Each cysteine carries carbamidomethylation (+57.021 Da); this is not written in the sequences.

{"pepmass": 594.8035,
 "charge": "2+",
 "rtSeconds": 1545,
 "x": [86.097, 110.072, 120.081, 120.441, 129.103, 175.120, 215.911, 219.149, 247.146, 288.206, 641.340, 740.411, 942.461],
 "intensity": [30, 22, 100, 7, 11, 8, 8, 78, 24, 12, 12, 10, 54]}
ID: FVSDVSHELR
Confidence: 99%
Alternative assignments: none
Modifications: none
Elemental formula: C52H81N15O17
Matched intensity: 93%
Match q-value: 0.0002
Order taken from the database: F1-V2, S3-D4, S6-E8
Fragment assignments:
* 86.097 = imm L/I
* 110.072 = imm H
* 120.081 = imm F
* 175.120 = y1
* 219.149 = a2
* 247.146 = b2
* 288.206 = y2
* 641.340 = y5
* 740.411 = y6
* 942.461 = y8

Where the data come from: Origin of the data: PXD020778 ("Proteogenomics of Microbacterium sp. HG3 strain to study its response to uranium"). Sample from Microbacterium sp. Digestion of the proteins employed trypsin. Instrument for these spectra: Q Exactive HF.